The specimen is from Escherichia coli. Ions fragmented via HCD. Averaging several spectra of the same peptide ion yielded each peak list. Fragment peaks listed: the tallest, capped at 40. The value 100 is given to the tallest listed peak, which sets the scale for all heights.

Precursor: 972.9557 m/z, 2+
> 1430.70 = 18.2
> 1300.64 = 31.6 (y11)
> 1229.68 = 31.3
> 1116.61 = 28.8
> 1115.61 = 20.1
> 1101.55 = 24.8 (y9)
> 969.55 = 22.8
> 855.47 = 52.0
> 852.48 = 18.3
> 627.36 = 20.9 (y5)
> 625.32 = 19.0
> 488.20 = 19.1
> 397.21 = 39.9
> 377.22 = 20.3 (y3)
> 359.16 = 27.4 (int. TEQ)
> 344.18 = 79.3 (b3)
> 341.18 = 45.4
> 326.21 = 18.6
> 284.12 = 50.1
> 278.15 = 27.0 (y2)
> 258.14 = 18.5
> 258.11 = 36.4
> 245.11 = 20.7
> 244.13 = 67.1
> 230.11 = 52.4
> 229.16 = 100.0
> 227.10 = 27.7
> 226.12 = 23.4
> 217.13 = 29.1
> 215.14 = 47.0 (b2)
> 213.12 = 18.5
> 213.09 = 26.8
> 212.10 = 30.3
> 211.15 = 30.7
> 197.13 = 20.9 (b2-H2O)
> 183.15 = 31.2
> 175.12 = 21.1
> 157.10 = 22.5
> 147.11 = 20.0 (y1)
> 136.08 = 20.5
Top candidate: ITEQE(co2)AQEMVDHLVMK, 90%; else ITE(co2)QEAQEMVDHLVMK, 10%
Same sequence; the site is what is uncertain.
Monoisotopic mass: 1943.8969 Da | Explained intensity: 25% | Backbone bonds with an ion: 8 of 15 | Source protein: Formate acetyltransferase 1 (pflB, P09373) | Residues the ladder does not order: I1-T2, Q4-E5, A6-Q7, E8-D11, H12-L13